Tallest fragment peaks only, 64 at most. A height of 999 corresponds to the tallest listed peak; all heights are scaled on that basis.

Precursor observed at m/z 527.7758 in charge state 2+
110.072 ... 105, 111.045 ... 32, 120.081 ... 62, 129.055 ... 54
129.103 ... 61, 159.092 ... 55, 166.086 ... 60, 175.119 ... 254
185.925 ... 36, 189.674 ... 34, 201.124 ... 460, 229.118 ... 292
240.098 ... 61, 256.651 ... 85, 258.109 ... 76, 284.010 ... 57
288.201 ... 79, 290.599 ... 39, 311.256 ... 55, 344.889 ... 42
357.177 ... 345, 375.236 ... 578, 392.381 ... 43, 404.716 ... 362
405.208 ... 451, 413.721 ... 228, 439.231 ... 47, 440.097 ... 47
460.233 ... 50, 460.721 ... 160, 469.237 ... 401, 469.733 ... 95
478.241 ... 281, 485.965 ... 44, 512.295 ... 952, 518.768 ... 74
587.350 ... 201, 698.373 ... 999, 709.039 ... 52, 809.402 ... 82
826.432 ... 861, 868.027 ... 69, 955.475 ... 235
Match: VEQWHSLR
Reliability: almost certain, 99%
Theoretical neutral mass: 1053.5356 Da; Share of listed intensity explained: 86%; Cleavages seen: 7 of 7; Protein's organism: Homo sapiens; Measured neutral mass: 1053.537 Da
Peak annotations:
- Imm-H, 110.072
- Imm-W, 159.092
- y1, 175.119
- a2, 201.124
- b2, 229.118
- internal EQ-H2O, 240.098
- y4^2, 256.651
- internal EQ, 258.109
- y2, 288.201
- b3, 357.177
- y3, 375.236
- y6-H2O^2, 404.716
- y6-NH3^2, 405.208
- y6^2, 413.721
- y7-H2O^2, 469.237
- y7-NH3^2, 469.733
- y7^2, 478.241
- y4, 512.295
- precursor-H2O^2, 518.768
- y5, 698.373
- y6-NH3, 809.402
- y6, 826.432
- y7, 955.475

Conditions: Biological source: Homo sapiens. Tandem mass spectra were obtained by HCD.